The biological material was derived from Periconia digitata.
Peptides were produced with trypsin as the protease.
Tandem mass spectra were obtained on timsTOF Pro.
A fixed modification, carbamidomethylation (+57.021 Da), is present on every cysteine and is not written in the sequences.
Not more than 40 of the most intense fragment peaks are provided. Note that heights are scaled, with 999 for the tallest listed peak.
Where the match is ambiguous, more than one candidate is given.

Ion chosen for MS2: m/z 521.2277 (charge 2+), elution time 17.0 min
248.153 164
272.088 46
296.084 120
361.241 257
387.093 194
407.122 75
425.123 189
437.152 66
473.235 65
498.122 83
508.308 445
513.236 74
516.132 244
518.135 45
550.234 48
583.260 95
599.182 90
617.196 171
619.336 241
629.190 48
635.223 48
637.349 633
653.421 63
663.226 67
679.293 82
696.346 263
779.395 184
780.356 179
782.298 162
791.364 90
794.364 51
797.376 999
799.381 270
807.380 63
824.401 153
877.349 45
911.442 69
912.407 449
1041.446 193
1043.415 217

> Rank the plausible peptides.
EDCEFLTK, 99%

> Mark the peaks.
361.241 (y3) | 508.308 (y4) | 637.349 (y5) | 797.376 (y6) | 912.407 (y7) | 619.336 (y5-H2O) | 780.356 (y6-NH3) | 387.093 (b3-H2O) | 516.132 (b4-H2O) | 1041.446 (parent)

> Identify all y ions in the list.
y3, y4, y5, y6 and y7.

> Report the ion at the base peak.
m/z 797.376 represents y6, namely the last 6 residues (CEFLTK), charge 1+.